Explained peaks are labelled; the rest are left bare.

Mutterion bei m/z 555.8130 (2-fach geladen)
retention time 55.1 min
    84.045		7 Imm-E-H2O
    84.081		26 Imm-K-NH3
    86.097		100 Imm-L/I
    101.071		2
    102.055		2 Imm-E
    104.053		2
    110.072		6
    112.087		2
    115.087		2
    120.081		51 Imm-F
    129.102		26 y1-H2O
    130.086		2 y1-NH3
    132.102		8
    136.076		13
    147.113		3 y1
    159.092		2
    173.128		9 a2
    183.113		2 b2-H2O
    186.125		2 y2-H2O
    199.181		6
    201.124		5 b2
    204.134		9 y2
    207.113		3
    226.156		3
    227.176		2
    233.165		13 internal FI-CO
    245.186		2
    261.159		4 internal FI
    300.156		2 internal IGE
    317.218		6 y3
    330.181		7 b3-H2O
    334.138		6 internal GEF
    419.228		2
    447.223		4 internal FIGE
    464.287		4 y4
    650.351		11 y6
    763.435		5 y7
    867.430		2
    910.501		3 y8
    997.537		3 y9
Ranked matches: {"LSFIGEFIGK": "very high, 99%"}
PTMs: none
Formula: C54H83N11O14
Calculated monoisotopic mass: 1109.6121 Da
Mass error: -0.6 ppm
Share of listed intensity explained: 84%
Backbone bonds with an ion: 8 of 9
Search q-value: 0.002
Source protein: Rho GTPase-activating protein 5 (ARHGAP5, Q13017)
Location: 668-677
Observed mass: 1109.611 Da

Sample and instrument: The analysed material came from Homo sapiens. Sample conditions: material: kidney tumour tissue; clinical group: renal cell carcinoma; extract: HLA class I immunopeptides (W6/32 immunoprecipitation); fraction: 8. The peptides under study were measured in the absence of a protease digestion step. Data were collected on Q Exactive HF.